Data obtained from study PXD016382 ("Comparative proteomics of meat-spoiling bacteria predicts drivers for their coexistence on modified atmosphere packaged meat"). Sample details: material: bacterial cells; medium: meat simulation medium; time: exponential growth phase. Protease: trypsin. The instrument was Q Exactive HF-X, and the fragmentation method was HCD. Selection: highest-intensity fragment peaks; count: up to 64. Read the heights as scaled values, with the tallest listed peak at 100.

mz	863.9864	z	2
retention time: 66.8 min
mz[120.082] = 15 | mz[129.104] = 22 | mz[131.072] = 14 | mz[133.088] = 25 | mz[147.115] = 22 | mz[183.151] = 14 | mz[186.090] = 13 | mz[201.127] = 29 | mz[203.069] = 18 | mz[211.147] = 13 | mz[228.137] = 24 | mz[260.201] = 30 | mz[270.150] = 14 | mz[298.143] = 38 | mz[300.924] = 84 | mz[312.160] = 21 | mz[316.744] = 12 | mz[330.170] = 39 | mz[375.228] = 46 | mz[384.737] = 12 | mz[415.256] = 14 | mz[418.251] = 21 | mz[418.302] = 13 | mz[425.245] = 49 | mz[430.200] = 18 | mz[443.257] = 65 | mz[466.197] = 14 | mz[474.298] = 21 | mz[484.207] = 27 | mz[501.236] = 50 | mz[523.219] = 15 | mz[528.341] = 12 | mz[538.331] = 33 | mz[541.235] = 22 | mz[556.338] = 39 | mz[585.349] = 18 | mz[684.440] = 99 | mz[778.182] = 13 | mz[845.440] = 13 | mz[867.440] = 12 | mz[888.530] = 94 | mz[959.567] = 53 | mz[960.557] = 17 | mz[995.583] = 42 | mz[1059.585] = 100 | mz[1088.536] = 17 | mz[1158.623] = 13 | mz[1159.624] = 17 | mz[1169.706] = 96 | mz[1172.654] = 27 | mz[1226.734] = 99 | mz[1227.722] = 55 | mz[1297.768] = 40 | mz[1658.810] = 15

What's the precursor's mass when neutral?
The neutral mass is 1725.958 Da, from (m/z − 1.00728) × 2.

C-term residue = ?
Lysine [K].

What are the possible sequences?
DSLNAGPLAGFPLVDLK [firm]

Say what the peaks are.
120.082: Imm-F
129.104: y1-H2O
147.115: y1
183.151: internal PL-CO
186.090: internal NA
201.127: internal SL
203.069: b2
211.147: internal PL
228.137: internal LN
260.201: y2
298.143: b3-H2O
375.228: y3
425.245: internal PLVD
430.200: b4
474.298: y4
484.207: b5-NH3
501.236: b5
538.331: internal PLVDL
541.235: b6-NH3
585.349: y11²⁺
684.440: y6
888.530: y8
959.567: y9
1169.706: y11
1226.734: y12
1297.768: y13

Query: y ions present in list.
y1, y2, y3, y4, y6, y8, y9, y11, y12 and y13.

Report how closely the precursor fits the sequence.
Theoretical m/z = 863.9723, thus error = +16.3 ppm.

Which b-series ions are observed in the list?
b2, b4 and b5.

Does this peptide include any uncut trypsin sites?
No.